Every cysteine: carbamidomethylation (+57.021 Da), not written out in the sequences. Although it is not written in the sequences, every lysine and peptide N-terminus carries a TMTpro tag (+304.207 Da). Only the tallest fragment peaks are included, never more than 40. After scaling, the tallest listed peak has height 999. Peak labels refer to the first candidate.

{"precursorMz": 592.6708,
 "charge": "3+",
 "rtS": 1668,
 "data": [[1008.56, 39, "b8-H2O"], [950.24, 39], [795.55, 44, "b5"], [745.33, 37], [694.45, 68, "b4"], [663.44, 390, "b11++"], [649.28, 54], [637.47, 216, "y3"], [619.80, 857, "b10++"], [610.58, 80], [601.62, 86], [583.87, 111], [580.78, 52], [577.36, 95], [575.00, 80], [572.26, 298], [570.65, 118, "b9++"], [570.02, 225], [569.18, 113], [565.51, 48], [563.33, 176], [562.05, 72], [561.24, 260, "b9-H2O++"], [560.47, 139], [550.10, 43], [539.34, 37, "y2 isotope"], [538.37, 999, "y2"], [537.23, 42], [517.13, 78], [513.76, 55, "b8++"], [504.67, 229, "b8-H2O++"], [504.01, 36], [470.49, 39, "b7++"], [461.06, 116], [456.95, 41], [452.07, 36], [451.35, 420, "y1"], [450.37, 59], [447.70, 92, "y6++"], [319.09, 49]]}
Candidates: {"SSSQTSGSLVSK": 0.99}
Modifications: only the fixed ones; Theoretical neutral mass: 1774.9922 Da; Precursor mass error: -0.9 ppm; Matched intensity: 64%; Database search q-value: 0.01; Protein: CDKN2A-interacting protein (CDKN2AIP, Q9NXV6); Protein positions: 375-386; Protein's organism: Homo sapiens; Precursor neutral mass: 1774.991 Da; Order taken from the database: S1-Q4

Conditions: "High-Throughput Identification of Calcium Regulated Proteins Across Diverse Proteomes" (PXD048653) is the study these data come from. This one is from Homo sapiens. Sample details: strain: HEK293T; material: cell lysate, soluble fraction after heating; treatment: thermal gradient 42-62 °C (PISA); fraction: 3. The digestion used trypsin. The mass spectrometer used was Orbitrap Eclipse, with CID as the fragmentation method. MS2 resolution: low (0.5 m/z tolerance).